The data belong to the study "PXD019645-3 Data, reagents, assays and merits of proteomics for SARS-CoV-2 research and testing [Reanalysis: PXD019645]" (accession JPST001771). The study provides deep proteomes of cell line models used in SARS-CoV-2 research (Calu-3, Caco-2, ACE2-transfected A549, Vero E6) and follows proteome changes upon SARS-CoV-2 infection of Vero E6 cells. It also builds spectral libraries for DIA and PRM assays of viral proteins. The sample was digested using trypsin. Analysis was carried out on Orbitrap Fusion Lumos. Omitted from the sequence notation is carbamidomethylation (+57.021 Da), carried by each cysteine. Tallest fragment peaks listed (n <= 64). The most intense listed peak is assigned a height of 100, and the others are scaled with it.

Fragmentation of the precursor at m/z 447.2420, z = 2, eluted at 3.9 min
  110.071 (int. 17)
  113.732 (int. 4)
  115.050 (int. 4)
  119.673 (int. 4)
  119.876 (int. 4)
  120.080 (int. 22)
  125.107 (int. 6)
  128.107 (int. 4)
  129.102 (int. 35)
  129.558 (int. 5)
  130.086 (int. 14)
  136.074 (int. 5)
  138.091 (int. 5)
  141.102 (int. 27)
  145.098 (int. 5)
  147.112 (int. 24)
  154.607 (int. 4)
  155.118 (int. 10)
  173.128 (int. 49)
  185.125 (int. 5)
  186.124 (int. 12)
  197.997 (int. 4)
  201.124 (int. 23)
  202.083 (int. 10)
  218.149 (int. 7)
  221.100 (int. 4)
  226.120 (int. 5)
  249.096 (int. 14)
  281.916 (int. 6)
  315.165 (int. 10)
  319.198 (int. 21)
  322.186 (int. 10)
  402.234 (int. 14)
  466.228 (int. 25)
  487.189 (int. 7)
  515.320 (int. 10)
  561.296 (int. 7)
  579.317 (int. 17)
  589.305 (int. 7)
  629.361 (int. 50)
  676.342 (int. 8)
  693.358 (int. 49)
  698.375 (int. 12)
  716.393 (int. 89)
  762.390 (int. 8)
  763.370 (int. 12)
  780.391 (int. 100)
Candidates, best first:
1. LSNLM(ox)TAK: 0.99
Modified residues: oxidation on M5 | Error: +0.7 ppm | Backbone bonds with an ion: 7 of 7 | Order taken from the database: none
Peak labels: 780.391 y(7), 716.393 y(7)-CH4SO, 629.361 y(6)-CH4SO, 173.128 a(2), 693.358 y(6), 129.102 y(1)-H2O, 466.228 y(4), 147.112 y(1), 201.124 b(2), 319.198 y(3), 579.317 y(5), 402.234 y(4)-CH4SO, 130.086 y(1)-NH3, 763.370 y(7)-NH3, 202.083 SN internal, 315.165 b(3), 515.320 y(5)-CH4SO, 218.149 y(2)